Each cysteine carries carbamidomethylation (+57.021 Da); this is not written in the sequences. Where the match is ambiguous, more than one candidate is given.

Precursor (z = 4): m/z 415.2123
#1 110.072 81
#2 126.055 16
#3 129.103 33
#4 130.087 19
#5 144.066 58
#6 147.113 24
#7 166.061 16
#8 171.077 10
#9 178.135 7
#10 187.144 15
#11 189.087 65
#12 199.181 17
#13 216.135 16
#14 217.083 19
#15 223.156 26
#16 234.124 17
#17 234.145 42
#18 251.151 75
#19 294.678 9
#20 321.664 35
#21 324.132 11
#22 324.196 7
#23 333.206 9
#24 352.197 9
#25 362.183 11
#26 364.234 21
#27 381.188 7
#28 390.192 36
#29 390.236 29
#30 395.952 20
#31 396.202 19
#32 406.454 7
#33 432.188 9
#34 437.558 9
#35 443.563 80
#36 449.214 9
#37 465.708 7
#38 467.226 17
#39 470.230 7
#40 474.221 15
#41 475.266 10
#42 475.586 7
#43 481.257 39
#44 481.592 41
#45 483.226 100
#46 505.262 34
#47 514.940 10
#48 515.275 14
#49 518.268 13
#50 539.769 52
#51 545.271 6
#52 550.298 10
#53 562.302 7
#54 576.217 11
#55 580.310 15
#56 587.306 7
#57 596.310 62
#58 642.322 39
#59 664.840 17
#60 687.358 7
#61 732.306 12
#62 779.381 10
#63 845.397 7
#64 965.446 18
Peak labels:
- y1 +K, 147.113
- y2 +S, 234.145
- y4 +GV, 390.236
- y5 +D, 505.262
- y6 +H, 642.322
- y6++, 321.664
- y7 +H, 779.381
- y7++, 390.192
- y9 +GE, 965.446
- y9++, 483.226
- y10++ +I, 539.769
- y11++ +L, 596.310
- y12++ +H, 664.840
- y12+++, 443.563
- y13+++ +L, 481.257
- y14+++ +T, 514.940
- b2 +DT, 217.083
- b4 +LH, 467.226
- b5 +L, 580.310
- y1-H2O, 129.103
- y1-NH3, 130.087
- y2-H2O, 216.135
- y7-H2O++, 381.188
- y9-H2O++, 474.221
- y11-H2O++, 587.306
- b4-H2O, 449.214
- b5-H2O, 562.302
- a2, 189.087
- int(LH-CO), 223.156
- int(LH), 251.151
- int(GEH), 324.132
- int(TLH), 352.197
- int(LHL), 364.234
- immonium H, 110.072
- y13+++ iso1, 481.592
- y14+++ iso1, 515.275
Rank 1: DTLHLIGEHHDGVSK (prob. 99%)
Modified residues: none
Molecular formula: C71H112N22O24
Theoretical neutral mass: 1656.8220 Da
Precursor mass error: -1.1 ppm
Matched intensity: 76%
Bond coverage: 12 of 14
Order not shown by the fragments: G7-E8, G12-V13

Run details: The sample was obtained from Homo sapiens. The peptides result from digestion with trypsin. Spectra were acquired by HCD fragmentation.